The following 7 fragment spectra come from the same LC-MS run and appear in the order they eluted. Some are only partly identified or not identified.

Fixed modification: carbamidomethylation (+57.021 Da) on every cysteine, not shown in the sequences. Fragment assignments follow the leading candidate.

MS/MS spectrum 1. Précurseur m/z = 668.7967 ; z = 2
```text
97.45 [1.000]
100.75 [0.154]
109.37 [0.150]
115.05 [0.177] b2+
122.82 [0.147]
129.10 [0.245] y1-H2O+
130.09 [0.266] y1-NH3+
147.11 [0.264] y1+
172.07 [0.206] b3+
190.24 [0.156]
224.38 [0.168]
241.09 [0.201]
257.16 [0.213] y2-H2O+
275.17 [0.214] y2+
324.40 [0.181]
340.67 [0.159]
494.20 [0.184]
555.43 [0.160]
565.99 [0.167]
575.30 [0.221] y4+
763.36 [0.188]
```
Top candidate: GGGGGSSNSTHYQK
Est. probability: 0.90
Neutral mass: 1335.579 Da; Residues the ladder does not order: G4-T10, H11-Y12

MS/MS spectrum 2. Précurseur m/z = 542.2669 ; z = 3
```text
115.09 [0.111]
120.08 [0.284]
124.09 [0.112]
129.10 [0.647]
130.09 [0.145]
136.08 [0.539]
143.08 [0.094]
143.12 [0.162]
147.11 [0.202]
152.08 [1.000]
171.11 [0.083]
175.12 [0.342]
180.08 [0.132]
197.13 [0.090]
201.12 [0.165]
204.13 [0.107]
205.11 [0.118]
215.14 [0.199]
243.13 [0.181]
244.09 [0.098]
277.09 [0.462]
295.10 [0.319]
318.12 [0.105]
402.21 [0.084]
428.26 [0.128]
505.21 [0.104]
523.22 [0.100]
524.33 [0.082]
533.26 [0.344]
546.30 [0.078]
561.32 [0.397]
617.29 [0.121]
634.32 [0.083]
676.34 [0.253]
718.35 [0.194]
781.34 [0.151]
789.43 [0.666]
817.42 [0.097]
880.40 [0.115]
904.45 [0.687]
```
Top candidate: no reliable match
Neutral mass: 1623.779 Da

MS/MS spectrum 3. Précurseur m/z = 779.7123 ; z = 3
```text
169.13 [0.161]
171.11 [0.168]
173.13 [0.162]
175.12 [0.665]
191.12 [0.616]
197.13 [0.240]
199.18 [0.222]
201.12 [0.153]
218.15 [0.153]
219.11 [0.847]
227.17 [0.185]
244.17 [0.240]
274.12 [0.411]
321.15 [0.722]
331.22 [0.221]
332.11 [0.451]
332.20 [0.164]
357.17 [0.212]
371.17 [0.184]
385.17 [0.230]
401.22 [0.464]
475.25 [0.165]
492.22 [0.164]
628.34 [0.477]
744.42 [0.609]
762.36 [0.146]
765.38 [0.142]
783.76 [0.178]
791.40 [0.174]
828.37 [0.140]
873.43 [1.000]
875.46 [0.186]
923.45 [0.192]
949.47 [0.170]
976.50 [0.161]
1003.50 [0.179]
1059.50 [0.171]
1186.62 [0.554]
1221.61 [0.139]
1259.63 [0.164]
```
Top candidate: unknown
Neutral mass: 2336.115 Da

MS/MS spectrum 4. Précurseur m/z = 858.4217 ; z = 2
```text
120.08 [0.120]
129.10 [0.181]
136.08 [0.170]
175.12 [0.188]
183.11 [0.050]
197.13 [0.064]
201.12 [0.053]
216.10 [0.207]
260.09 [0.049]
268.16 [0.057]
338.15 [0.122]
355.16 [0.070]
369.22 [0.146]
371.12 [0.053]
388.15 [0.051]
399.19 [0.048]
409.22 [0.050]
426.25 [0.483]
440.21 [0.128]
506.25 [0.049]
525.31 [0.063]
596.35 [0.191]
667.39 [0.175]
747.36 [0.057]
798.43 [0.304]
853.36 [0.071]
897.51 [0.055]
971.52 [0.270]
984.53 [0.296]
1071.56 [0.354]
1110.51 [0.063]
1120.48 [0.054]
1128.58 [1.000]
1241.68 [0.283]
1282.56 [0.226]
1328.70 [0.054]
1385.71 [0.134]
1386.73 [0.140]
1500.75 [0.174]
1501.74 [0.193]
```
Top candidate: unknown
Neutral mass: 1714.829 Da

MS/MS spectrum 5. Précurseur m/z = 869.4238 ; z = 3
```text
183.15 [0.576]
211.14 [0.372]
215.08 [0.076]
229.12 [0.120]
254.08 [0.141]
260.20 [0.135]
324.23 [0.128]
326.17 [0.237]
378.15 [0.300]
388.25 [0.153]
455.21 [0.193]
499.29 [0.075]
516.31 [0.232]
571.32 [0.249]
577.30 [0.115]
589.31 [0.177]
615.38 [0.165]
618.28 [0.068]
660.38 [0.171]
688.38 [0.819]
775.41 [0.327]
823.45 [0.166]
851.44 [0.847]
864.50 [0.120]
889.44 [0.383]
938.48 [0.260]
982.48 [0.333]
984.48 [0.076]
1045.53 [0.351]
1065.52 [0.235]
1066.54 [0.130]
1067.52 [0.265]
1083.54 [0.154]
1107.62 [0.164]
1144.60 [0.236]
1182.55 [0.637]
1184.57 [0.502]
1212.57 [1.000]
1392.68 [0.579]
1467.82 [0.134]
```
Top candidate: no reliable match
Neutral mass: 2605.250 Da

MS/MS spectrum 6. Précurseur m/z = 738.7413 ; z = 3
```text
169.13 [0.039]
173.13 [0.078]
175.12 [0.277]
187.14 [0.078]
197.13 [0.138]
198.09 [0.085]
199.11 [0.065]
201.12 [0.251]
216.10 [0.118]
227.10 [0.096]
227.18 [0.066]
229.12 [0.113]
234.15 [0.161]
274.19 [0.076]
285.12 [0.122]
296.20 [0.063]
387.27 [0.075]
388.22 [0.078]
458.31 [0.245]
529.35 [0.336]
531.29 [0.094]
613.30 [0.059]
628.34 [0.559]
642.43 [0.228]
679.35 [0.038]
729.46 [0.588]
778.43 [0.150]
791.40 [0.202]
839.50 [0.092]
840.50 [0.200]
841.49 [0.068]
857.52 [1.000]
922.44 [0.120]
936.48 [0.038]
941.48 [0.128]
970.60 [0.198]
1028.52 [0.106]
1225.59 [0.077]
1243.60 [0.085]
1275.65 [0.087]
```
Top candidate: not identified
Neutral mass: 2213.202 Da

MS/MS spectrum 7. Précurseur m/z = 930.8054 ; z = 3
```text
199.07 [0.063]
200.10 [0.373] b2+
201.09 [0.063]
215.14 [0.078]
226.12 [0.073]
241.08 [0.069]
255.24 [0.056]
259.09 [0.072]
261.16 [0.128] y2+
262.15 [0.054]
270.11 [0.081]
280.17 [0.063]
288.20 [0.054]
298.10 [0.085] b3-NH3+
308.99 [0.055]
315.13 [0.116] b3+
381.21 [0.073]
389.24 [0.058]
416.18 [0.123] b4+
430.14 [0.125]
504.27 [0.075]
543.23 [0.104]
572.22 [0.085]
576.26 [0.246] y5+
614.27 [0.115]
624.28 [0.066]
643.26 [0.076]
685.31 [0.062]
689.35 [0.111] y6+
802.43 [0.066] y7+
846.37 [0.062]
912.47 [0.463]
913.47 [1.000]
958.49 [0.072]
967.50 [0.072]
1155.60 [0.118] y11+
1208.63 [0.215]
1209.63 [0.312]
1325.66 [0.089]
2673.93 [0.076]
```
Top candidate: AQDTAELFFEDVRLPANALLGEENK
Est. probability: 0.90
Protein match: Long-chain specific acyl-CoA dehydrogenase, mitochondrial (Acadl, P51174); Neutral mass: 2789.394 Da; Residues the ladder does not order: A1-Q2, A5-L14, P15-A18, G21-E23, N24-K25

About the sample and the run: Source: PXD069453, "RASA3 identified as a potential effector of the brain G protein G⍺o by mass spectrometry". The sample originates from Mus musculus. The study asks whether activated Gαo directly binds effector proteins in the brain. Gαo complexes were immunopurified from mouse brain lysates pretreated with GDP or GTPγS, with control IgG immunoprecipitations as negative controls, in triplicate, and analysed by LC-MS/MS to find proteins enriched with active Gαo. The enzyme used for digestion was trypsin. Fragment spectra were generated by HCD and measured on Q Exactive Plus.